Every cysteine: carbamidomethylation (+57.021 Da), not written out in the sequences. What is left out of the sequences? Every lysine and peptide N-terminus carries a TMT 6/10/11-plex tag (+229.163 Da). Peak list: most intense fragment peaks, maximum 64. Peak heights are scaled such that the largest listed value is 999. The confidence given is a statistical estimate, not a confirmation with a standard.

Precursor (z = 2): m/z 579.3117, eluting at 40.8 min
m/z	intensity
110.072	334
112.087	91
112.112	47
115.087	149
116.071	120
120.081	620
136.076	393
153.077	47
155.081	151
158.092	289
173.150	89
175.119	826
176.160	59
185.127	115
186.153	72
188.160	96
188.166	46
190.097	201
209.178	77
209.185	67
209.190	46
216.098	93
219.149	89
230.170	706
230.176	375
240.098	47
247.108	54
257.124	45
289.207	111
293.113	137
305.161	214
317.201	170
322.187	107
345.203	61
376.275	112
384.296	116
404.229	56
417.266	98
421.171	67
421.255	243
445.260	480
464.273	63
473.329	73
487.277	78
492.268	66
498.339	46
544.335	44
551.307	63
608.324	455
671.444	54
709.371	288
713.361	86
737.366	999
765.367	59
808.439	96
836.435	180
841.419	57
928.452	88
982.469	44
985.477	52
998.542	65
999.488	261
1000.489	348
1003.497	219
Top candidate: SQYEVFR
Est. probability: 99%
Competing matches: none
Mods: only the fixed ones; Monoisotopic mass: 1156.6080 Da; Intensity explained: 61%; Cleavages seen: 6 of 6; Protein match: AP-1 complex-associated regulatory protein (AP1AR, Q63HQ0); Location: 163-169; Residues the ladder does not order: none
Assignments:
110.072	334	n/a
112.087	91	R-NH3 immonium
112.112	47	n/a
115.087	149	n/a
116.071	120	n/a
120.081	620	F immonium
136.076	393	Y immonium
153.077	47	n/a
155.081	151	n/a
158.092	289	y1-NH3
173.150	89	n/a
175.119	826	y1
176.160	59	n/a
185.127	115	n/a
186.153	72	n/a
188.160	96	n/a
188.166	46	n/a
190.097	201	n/a
209.178	77	n/a
209.185	67	n/a
209.190	46	n/a
216.098	93	n/a
219.149	89	n/a
230.170	706	intact tag
230.176	375	n/a
240.098	47	n/a
247.108	54	n/a
257.124	45	n/a
289.207	111	a1
293.113	137	internal-YE
305.161	214	y2-NH3
317.201	170	b1
322.187	107	y2
345.203	61	n/a
376.275	112	n/a
384.296	116	n/a
404.229	56	y3-NH3
417.266	98	a2
421.171	67	internal-QYE
421.255	243	y3
445.260	480	b2
464.273	63	n/a
473.329	73	n/a
487.277	78	n/a
492.268	66	n/a
498.339	46	n/a
544.335	44	n/a
551.307	63	n/a
608.324	455	b3
671.444	54	n/a
709.371	288	a4
713.361	86	y5
737.366	999	b4
765.367	59	n/a
808.439	96	a5
836.435	180	b5
841.419	57	y6
928.452	88	n/a
982.469	44	n/a
985.477	52	n/a
998.542	65	n/a
999.488	261	n/a
1000.489	348	n/a
1003.497	219	n/a

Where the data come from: The specimen is from Homo sapiens. Sample details: run type: fraction series; material: cells; fraction: 3. Cleavage enzyme: trypsin. For these measurements the instrument was Q Exactive HF and fragmentation was done by HCD.